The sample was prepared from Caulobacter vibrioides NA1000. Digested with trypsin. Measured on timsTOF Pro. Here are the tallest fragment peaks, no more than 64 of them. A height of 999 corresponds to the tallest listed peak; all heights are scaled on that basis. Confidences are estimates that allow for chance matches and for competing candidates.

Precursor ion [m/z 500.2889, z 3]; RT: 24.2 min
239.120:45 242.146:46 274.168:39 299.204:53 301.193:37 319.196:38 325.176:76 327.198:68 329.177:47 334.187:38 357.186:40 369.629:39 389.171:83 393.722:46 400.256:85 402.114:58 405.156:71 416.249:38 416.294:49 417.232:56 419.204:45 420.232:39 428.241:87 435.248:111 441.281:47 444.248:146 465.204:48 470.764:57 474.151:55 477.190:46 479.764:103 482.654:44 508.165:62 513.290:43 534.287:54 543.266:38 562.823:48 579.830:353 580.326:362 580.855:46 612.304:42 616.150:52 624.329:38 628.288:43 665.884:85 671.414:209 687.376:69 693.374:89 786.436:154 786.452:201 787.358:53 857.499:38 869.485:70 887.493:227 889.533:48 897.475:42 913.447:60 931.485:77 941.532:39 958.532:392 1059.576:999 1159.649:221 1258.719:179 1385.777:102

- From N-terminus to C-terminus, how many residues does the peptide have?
  15 residues in total.

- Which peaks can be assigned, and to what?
  242.146: b3
301.193: y3-H2O
319.196: y3
393.722: y7++
416.249: y4
435.248: y8-H2O++
444.248: y8++
470.764: y9-H2O++
479.764: y9++
579.830: y11++
671.414: y6
786.452: y7
869.485: y8-H2O
887.493: y8
958.532: y9
1059.576: y10
1385.777: y14

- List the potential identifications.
  LGAVVTATDVRPATK
Conf.: 99%

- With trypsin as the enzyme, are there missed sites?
  No site was missed.